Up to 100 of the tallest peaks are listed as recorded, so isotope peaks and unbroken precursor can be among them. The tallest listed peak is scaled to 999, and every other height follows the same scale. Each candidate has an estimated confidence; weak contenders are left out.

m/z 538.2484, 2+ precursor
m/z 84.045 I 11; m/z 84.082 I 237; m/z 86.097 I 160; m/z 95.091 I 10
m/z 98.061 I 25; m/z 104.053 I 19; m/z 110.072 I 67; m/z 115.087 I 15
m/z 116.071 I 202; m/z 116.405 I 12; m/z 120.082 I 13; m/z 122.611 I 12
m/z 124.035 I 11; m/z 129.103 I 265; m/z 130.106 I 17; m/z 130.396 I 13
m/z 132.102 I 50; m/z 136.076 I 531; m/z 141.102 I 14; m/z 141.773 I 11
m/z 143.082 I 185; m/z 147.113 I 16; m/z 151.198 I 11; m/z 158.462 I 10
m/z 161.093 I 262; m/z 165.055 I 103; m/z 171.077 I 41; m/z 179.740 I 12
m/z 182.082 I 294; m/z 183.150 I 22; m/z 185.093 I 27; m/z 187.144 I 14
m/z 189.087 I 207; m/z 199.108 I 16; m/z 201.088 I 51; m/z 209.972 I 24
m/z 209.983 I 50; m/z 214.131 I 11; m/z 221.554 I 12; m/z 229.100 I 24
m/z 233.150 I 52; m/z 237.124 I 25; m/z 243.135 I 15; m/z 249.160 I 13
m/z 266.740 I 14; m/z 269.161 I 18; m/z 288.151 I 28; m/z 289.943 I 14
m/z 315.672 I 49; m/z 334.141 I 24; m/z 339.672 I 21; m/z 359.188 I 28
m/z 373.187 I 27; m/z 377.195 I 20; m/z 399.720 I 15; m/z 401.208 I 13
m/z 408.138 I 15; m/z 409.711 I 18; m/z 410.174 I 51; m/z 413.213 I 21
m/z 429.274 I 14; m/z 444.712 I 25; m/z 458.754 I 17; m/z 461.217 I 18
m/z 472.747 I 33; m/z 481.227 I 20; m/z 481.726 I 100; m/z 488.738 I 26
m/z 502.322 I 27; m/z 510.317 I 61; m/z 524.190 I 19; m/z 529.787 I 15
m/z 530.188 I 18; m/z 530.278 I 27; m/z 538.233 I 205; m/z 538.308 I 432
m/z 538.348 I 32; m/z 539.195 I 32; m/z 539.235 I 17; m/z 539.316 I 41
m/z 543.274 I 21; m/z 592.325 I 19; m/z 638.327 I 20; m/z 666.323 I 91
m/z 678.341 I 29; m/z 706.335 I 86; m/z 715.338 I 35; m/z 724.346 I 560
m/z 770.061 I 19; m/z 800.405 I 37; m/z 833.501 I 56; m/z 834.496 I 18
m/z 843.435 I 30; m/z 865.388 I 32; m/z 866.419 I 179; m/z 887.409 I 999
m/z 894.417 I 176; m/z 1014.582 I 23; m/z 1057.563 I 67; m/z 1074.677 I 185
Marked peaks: 182.082 (y1), 410.174 (y3), 724.346 (y6), 887.409 (y7), 189.087 (b2), 666.323 (b6), 894.417 (b8), 706.335 (y6-H2O), 171.077 (b2-H2O), 334.141 (b3-H2O), 373.187 (b7-H2O²⁺), 161.093 (a2), 638.327 (a6), 866.419 (a8), 199.108 (int(TP)), 214.131 (int(GR)), 229.100 (int(PM)), 377.195 (int(YGR)), 104.053 (M immonium), 136.076 (Y immonium)
Peptide: STYGRTPMY - 0.95
Modifications: none | Elemental formula: C47H70N12O15S | Calculated monoisotopic mass: 1074.4804 Da | Precursor mass error: +1.7 ppm | Explained intensity: 49% | Cleavages seen: 4 of 8 | Source protein: Transcription elongation factor SPT5 (SUPT5H, O00267) | Organism: Homo sapiens | Measured neutral mass: 1074.482 Da | Stretches of unproven order: S1-T2, G4-T6, P7-M8

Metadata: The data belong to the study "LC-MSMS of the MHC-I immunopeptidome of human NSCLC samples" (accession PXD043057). Source species: Homo sapiens. Sample conditions: material: lung tumor tissue; clinical group: non-small cell lung carcinoma; extract: MHC class I immunoprecipitation (W6/32), eluted peptides. The workflow contained no protease digestion step. Data were collected on orbitrap.